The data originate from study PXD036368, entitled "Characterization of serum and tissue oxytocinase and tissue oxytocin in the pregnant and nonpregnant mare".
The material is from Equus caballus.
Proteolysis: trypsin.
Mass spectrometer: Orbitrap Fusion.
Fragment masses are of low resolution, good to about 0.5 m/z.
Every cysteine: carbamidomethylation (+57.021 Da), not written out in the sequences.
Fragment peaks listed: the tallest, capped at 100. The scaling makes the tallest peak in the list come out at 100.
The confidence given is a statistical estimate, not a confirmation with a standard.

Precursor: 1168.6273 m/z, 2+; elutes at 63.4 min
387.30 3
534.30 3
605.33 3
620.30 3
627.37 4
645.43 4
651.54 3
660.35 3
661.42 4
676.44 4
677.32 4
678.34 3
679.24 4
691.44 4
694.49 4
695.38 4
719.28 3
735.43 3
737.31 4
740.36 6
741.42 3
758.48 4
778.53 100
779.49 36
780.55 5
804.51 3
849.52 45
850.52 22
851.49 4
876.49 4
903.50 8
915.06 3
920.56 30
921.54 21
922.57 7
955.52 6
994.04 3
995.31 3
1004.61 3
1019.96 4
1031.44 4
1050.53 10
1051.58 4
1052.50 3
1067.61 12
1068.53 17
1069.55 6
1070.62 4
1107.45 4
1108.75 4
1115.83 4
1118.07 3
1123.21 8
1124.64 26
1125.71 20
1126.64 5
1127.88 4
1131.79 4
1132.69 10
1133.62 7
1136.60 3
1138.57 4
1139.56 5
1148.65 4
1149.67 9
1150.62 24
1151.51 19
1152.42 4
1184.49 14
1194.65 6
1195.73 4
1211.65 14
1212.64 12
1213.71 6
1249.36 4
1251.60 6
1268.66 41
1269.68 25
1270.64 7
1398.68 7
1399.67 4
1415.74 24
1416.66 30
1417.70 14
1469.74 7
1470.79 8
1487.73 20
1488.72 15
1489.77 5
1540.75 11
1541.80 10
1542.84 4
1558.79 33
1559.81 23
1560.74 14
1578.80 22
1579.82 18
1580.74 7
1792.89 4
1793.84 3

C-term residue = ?
R (arginine).

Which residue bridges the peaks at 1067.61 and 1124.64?
The gap amounts to 57.03; the matching residue is glycine (G) at residue mass 57.02.

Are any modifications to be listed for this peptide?
Modified: yes (oxidation on M5).

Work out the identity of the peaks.
778.53 y6, 849.52 y7, 1268.66 y12, 779.49 y6 iso1, 1558.79 b15, 1416.66 b13, 920.56 y8, 1124.64 y10, 1269.68 b12, 1415.74 y13, 1559.81 b15 iso1, 850.52 y7 iso1, 1578.80 y14, 921.54 b8, 1487.73 b14, 1125.71 y10 iso1, 1579.82 y14 iso1, 1068.53 b9, 1488.72 b14 iso1, 1417.70 b13 iso1, 1211.65 y11, 1212.64 b11, 1067.61 y9, 1540.75 b15-H2O, 1541.80 b15-H2O iso1, 1050.53 b9-H2O or y9-NH3, 922.57 b8 iso1, 1270.64 b12 iso1, 1469.74 b14-H2O, 1069.55 b9 iso1, 1213.71 b11 iso1, 740.36 b7-H2O, 627.37 b6-H2O, 758.48 b7, 645.43 b6, 1792.89 y16, 1793.84 y16 iso1, 534.30 y4, 387.30 y3

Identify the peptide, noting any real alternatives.
LLAVM[Oxidation]TLYFGSGFAAPFFIVR (0.99)

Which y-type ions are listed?
y3, y4, y6, y7, y8, y9, y10, y11, y12, y13, y14 and y16.